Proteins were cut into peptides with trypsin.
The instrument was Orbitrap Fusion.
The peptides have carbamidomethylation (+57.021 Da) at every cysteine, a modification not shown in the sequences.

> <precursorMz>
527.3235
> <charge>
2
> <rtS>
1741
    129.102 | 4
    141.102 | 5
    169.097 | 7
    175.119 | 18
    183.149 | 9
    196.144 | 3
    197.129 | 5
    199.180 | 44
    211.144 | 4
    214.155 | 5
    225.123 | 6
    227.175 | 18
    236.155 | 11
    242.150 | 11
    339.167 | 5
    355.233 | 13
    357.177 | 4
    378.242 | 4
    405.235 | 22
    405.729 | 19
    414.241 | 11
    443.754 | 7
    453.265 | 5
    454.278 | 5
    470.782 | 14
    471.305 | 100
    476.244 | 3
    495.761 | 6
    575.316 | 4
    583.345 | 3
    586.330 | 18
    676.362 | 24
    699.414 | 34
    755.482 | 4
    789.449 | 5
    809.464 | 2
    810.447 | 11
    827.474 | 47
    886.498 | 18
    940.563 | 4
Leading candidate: LLQLDPAKR (0.99)
Formula: C47H84N14O13
Monoisotopic mass: 1052.6342 Da
Precursor error: -1.7 ppm
Cleavages seen: 6 of 8
Measured neutral mass: 1052.632 Da
Residues whose order the peaks leave open: P6-K8
Fragment assignments:
141.102  int. PA-CO
169.097  int. PA
175.119  y1
199.180  a2
214.155  int. LQ-CO
227.175  b2
236.155  y4²⁺
242.150  int. LQ
355.233  b3
357.177  int. QLD
405.235  y7-H2O²⁺
405.729  y7-NH3²⁺
414.241  y7²⁺
454.278  y4-NH3
470.782  y8²⁺
471.305  y4
583.345  b5
586.330  y5
699.414  y6
809.464  y7-H2O
810.447  y7-NH3
827.474  y7
940.563  y8
Looks chimeric with: ASITNIPPLTEGNKK, charge 3, m/z 528.30; its peaks: y5 575.316, y6 676.362, y7 789.449, y8 886.498